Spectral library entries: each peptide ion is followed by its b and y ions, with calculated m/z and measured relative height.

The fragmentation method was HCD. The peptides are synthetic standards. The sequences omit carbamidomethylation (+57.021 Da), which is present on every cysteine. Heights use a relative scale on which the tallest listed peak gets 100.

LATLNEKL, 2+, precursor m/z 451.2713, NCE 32
717.4141(100)(y6) 185.1284(89)(b2) 503.2824(81)(y4)
260.1969(68)(y2) 788.4512(68)(y7) 616.3665(39)(y5)
770.4407(32)(b7) 389.2395(25)(y3) 385.7240(23)(b7^2)
286.1761(19)(b3) 132.1019(15)(y1) 359.2107(4)(y6^2)
308.6869(3)(y5^2)

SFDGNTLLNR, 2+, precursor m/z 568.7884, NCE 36
902.4690(100)(y8) 787.4421(67)(y7) 616.3777(29)(y5)
402.2459(28)(y3) 235.1077(27)(b2) 515.3300(26)(y4)
175.1190(18)(y1) 289.1619(17)(y2) 730.4206(15)(y6)
350.1347(8)(b3) 407.1561(1)(b4) 1049.5375(1)(y9)

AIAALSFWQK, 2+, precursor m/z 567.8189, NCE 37
185.1284(100)(b2) 256.1656(68)(b3) 461.2507(48)(y3)
695.3511(43)(y5) 950.5094(41)(y8) 808.4352(27)(y6)
275.1714(24)(y2) 879.4723(21)(y7) 608.3191(20)(y4)
327.2027(15)(b4) 147.1128(9)(y1)

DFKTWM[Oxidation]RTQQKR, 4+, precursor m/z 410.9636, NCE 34
175.1190(100)(y1) 625.8248(76)(y9^2) 460.2506(71)(y10^3)
482.2613(59)(y7^2) 575.3009(45)(y8^2) 417.5523(36)(y9^3)
303.2139(26)(y2) 408.7436(23)(y6^2) 431.2725(15)(y3)
509.2734(14)(y11^3) 383.8697(9)(y8^3) 660.3787(8)(y5)
263.1026(6)(b2) 330.6930(5)(y5^2) 689.8723(5)(y10^2)
280.1692(3)(y4^2) 559.3311(3)(y4)

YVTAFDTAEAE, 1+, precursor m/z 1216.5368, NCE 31
263.1390(100)(b2) 697.3192(43)(b6) 582.2922(30)(b5)
798.3668(29)(b7) 869.4039(21)(b8) 998.4465(15)(b9)
520.2249(12)(y5) 148.0604(10)(y1)

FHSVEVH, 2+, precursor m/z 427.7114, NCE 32
156.0768(100)(y1) 285.1346(54)(b2) 354.1772(30)(y6^2)
570.2882(29)(y5) 255.1452(25)(y2) 384.1878(7)(y3)
372.1666(6)(b3) 483.2562(6)(y4) 600.2776(6)(b5)
471.2350(2)(b4) 707.3471(2)(y6) 699.3461(1)(b6)

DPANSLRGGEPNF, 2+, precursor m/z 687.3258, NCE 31
997.4697(100)(b10) 377.1819(81)(y3) 213.0870(46)(b2)
1090.5276(30)(y10) 284.1241(27)(b3) 976.4847(21)(y9)
398.1670(18)(b4) 499.2385(17)(b10^2) 280.1292(14)(y2)
547.7649(14)(b11^2) 1161.5647(14)(y11) 776.3686(11)(y7)
889.4526(11)(y8) 1208.5654(11)(b12) 629.8124(10)(y12^2)
166.0863(9)(y1) 485.1991(8)(b5) 754.3842(8)(b7)
604.7864(7)(b12^2) 811.4057(7)(b8) 1094.5225(7)(b11)
598.2831(6)(b6)

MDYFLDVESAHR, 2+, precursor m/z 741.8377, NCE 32
813.3849(100)(y7) 926.4690(83)(y8) 410.1380(60)(b3)
247.0747(53)(b2) 698.3580(45)(y6) 1073.5375(40)(y9)
599.2896(37)(y5) 470.2470(26)(y4) 175.1190(19)(y1)
1236.6007(11)(y10) 557.2064(9)(b4) 312.1779(8)(y2)
537.2723(7)(y9^2) 1351.6277(7)(y11) 383.2150(6)(y3)
618.8040(5)(y10^2) 463.7382(4)(y8^2) 676.3175(3)(y11^2)
670.2905(2)(b5) 785.3174(2)(b6) 884.3859(2)(b7)
407.1961(1)(y7^2)

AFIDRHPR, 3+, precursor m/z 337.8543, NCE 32
397.2250(100)(y6^2) 283.1695(90)(y4^2) 470.7592(60)(y7^2)
272.1717(53)(y2) 175.1190(41)(y1) 340.6830(30)(y5^2)
409.2306(30)(y3) 205.1190(5)(y3^2) 219.1128(5)(b2)

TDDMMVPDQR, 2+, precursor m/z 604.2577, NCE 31
515.2573(100)(y4) 303.1775(91)(y2) 332.1089(68)(b3)
745.3661(51)(y6) 614.3256(50)(y5) 991.4336(26)(y8)
217.0819(19)(b2) 876.4066(19)(y7) 463.1493(14)(b4)
175.1190(10)(y1) 594.1898(9)(b5) 1106.4604(4)(y9)
418.2045(2)(y3) 693.2582(1)(b6)

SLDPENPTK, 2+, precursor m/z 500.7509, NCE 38
345.2133(100)(y3) 685.3515(99)(y6) 201.1234(57)(b2)
459.2562(41)(y4) 800.3785(25)(y7) 343.1794(20)(y6^2)
147.1128(17)(y1) 588.2988(17)(y5) 248.1605(16)(y2)
316.1503(11)(b3)